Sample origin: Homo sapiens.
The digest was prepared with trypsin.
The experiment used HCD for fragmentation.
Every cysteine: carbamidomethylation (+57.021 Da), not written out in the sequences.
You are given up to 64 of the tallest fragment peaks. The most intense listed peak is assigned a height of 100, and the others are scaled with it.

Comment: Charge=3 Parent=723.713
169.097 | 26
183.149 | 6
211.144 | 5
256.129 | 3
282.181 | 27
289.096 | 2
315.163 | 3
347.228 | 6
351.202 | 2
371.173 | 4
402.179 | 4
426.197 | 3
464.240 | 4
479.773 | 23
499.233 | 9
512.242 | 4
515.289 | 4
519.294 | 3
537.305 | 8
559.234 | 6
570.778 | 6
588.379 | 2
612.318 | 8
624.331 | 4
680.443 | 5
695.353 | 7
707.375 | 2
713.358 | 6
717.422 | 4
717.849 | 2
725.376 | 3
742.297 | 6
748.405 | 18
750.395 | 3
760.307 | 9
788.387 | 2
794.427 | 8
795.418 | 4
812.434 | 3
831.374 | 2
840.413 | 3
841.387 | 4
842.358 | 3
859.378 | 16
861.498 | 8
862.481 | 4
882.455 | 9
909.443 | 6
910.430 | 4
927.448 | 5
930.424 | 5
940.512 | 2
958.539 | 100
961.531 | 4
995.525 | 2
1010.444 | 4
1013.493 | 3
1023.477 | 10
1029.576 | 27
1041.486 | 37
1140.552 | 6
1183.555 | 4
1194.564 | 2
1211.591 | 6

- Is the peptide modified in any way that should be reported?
  Yes, specifically deamidation on N9.

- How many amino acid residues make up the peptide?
  21 amino acid residues.

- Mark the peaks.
    169.097 b2
  183.149 int LP-28
  211.144 int LP
  256.129 int PGT
  282.181 b3
  289.096 int CQ
  347.228 y3
  371.173 int PLC
  402.179 int LCQ
  479.773 y8^2
  499.233 int PLCQ
  515.289 y9^2
  519.294 b6-18
  537.305 b6
  559.234 int PGTSTN(deam)
  588.379 y5
  612.318 int PLCQI
  624.331 b7
  707.375 b8-18
  725.376 b8
  748.405 y6
  840.413 b9
  861.498 y7
  909.443 b10-18
  927.448 b10
  958.539 y8
  1013.493 a11
  1023.477 b11-18
  1029.576 y9
  1041.486 b11
  1140.552 b12
  1194.564 b13-17
  1211.591 b13

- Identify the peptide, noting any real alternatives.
  PALPGTSTN(deam)SNVAPLCQITVK
Estimated confidence: 95%

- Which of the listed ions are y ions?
  y3, y5, y6, y7, y8 and y9.

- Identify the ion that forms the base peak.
  m/z 958.539 represents y8, namely the last 8 residues (PLCQITVK), charge 1+.

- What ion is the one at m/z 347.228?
  The peak at m/z 347.228 belongs to y3, i.e. the last 3 residues (TVK), charge 1+.

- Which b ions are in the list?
  b2, b3, b6, b7, b8, b9, b10, b11, b12 and b13.